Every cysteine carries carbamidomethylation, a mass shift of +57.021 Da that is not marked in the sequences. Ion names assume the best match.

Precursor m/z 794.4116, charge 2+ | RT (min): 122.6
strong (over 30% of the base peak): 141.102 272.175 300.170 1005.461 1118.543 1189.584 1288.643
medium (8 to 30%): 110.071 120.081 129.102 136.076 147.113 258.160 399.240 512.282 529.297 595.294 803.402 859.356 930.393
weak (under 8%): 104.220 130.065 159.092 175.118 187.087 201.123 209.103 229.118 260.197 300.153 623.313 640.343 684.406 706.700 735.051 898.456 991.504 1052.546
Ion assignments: y(1) 147.113; y(2) 260.197; y(4) 512.282; y(5) 640.343; y(6) 803.402; y(8) 1005.461; y(9) 1118.543; y(10) 1189.584; y(10)²⁺ 595.294; y(11) 1288.643; b(2) 300.170; b(3) 399.240; y(1)-H2O 129.102; y(5)-NH3 623.313; a(2) 272.175; int LS 201.123; int DL 229.118; immonium H 110.071; immonium Y 136.076; immonium W 159.092
Peptide call: LWVALSDYQHDLK
Certainty: near certain, 99%
Runners-up: -
Precursor mass error: -0.4 ppm
Matched intensity: 73%
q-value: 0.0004
Precursor neutral mass: 1586.809 Da

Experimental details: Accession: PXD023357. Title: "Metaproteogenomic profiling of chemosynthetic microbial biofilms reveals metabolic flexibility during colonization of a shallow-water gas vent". The sample: organism: microbial mat metagenome (Epsilon- and Gammaproteobacteria); material: filamentous microbial biofilm; setting: shallow-water marine gas vent, about 3 m depth; extract: total protein, Laemmli buffer and urea, in-gel trypsin digest; method: label-free nanoLC-MS/MS, C18, Q Exactive HF, data-dependent acquisition. enzyme=trypsin.